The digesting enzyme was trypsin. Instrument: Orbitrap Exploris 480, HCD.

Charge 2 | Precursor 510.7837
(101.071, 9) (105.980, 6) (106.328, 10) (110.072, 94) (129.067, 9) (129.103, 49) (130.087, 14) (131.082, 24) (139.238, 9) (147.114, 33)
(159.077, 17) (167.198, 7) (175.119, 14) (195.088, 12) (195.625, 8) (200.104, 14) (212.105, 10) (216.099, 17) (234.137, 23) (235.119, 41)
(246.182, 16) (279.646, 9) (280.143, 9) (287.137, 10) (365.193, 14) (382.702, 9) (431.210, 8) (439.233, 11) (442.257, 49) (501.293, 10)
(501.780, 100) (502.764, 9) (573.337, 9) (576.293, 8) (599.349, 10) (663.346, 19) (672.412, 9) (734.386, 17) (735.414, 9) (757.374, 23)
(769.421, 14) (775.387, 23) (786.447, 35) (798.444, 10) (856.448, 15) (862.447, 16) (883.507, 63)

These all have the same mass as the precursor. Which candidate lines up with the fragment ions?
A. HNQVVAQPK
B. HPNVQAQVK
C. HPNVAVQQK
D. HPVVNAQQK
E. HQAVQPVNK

Candidate B: HPNVQAQVK.

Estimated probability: 99%
Fragment ions: 101.071 [imm Q]; 110.072 [imm H]; 129.103 [y(1)-H2O]; 130.087 [y(1)-NH3]; 147.114 [y(1)]; 200.104 [internal QA]; 212.105 [internal PN]; 235.119 [b(2)]; 246.182 [y(2)]; 279.646 [b(5)-H2O²⁺]; 431.210 [b(4)-NH3]; 439.233 [internal PNVQ]; 442.257 [y(8)²⁺]; 501.780 [prec-H2O²⁺]; 573.337 [y(5)]; 576.293 [b(5)]; 672.412 [y(6)]; 757.374 [b(7)-H2O]; 769.421 [y(7)-NH3]; 775.387 [b(7)]; 786.447 [y(7)]; 856.448 [b(8)-H2O]; 883.507 [y(8)]